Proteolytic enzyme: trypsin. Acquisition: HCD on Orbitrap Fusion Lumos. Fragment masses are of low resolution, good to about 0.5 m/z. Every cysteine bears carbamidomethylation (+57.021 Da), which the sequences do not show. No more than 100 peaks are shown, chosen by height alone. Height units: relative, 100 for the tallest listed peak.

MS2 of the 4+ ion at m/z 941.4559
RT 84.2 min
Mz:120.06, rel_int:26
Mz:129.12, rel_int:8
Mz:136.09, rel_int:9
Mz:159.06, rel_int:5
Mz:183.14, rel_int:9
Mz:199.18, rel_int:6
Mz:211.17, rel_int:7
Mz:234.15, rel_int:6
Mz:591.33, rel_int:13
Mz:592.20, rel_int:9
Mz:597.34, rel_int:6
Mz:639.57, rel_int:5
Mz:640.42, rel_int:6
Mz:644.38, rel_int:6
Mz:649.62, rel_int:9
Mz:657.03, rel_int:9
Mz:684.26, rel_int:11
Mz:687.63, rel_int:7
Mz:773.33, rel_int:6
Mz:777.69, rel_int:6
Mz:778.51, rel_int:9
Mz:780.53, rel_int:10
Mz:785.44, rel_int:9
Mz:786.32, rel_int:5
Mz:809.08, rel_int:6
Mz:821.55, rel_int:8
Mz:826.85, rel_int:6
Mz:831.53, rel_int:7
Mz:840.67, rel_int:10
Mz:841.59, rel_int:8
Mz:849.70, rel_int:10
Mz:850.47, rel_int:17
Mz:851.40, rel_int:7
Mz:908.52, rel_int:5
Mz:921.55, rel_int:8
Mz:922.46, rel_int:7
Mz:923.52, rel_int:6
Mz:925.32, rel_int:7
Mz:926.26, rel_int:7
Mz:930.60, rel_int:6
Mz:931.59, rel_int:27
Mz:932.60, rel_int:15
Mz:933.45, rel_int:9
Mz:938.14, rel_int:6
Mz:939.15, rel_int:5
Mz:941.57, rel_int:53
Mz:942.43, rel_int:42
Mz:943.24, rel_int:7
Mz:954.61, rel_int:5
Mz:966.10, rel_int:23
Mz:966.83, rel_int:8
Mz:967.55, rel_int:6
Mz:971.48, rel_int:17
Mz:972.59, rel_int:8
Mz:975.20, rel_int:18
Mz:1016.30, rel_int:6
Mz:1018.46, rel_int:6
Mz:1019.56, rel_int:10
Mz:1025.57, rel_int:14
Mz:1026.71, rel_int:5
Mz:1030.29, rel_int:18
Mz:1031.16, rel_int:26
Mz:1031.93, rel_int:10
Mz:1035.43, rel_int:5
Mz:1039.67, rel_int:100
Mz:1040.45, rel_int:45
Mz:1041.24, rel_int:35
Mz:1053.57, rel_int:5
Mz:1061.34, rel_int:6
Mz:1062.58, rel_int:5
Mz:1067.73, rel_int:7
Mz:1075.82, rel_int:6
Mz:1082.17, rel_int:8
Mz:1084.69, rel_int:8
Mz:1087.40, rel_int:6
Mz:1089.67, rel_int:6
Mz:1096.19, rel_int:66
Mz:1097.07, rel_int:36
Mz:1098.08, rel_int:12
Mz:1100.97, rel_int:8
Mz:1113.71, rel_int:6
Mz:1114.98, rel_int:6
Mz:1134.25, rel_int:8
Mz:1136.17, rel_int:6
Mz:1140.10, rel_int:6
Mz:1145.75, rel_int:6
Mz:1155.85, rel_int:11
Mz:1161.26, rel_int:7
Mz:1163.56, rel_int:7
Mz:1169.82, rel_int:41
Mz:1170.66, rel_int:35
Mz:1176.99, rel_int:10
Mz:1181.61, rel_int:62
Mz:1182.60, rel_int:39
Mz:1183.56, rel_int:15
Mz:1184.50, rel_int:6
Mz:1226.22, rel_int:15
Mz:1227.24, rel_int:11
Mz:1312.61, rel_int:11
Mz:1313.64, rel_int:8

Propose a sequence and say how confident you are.
TRYDILYHTDFESGYSEIFLMPLWTSYTVSK (0.99)

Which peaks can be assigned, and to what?
immonium F	120.06
y1-H2O+	129.12
immonium Y	136.09
immonium W	159.06
b3++	211.17
y2+	234.15
y10++	591.33
y5+	597.34
y11++	657.03
y6+	684.26
y7+	785.44
y7+ 13C	786.32
b13++	821.55
b15++ or b23+++	931.59
b16-H2O++	966.10
y8+	971.48
y8+ 13C	972.59
b16++	975.20
b17++	1039.67
y9+	1084.69
b18++	1096.19
y20++ or b19++	1169.82
y10+	1181.61
y10+ 13C	1182.60
b20++	1226.22
y11+	1312.61
y11+ 13C	1313.64

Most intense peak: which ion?
The peak at m/z 1039.67 is the ion b17++, which here means the first 17 residues (TRYDILYHTDFESGYSE), charge 2+.

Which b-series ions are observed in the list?
b3, b13, b16, b17, b18 and b20.

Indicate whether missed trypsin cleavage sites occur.
Missed sites: 1, after R2.

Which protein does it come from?
Autotaxin (ENPP2, Q13822), residues 608 to 638.